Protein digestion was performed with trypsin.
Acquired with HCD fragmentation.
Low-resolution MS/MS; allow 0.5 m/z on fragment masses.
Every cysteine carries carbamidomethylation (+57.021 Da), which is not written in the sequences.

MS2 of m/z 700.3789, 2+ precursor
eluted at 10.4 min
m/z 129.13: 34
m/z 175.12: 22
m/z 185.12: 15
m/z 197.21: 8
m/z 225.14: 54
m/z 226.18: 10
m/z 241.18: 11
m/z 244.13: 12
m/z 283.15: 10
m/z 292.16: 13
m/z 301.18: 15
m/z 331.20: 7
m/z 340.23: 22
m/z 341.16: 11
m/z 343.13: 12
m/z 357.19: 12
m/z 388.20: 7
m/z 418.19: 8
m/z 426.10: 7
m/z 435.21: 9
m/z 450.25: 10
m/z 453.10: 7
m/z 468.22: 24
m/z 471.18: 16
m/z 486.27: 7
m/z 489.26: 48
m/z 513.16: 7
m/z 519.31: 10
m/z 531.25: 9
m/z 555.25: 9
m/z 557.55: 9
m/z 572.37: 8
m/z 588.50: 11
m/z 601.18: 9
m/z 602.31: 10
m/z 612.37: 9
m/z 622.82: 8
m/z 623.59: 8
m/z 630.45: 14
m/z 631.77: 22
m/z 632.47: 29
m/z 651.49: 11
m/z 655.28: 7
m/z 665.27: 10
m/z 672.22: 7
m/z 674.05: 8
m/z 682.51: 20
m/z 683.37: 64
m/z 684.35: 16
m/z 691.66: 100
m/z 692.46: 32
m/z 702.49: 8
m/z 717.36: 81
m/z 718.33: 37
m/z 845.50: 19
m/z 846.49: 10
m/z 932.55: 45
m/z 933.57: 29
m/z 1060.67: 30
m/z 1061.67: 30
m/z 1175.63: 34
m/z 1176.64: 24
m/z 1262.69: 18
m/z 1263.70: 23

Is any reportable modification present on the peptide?
Modifications to report: none.

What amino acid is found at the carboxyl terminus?
Arginine (R)

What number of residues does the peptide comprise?
The peptide has 12 residues.

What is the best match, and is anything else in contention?
HSDKSKPGQFIR
Reliability: secure, 99%

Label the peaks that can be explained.
175.12 = y1+, 197.21 = a2+, 225.14 = b2+, 340.23 = b3+, 418.19 = y3-NH3+, 435.21 = y3+, 450.25 = b4-H2O+, 468.22 = b4+, 555.25 = b5+, 588.50 = y10++, 602.31 = y5-H2O+, 622.82 = y11-H2O++, 631.77 = y11++, 655.28 = a6+, 665.27 = b6-H2O+, 683.37 = b6+, 684.35 = b6+ isotope, 691.66 = p-H2O++, 717.36 = y6+, 718.33 = y6+ isotope, 845.50 = y7+, 846.49 = y7+ isotope, 932.55 = y8+, 933.57 = y8+ isotope, 1060.67 = y9+, 1175.63 = y10+, 1176.64 = y10+ isotope, 1262.69 = y11+

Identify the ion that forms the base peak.
That's p-H2O++ at m/z 691.66, in other words the whole peptide after loss of water.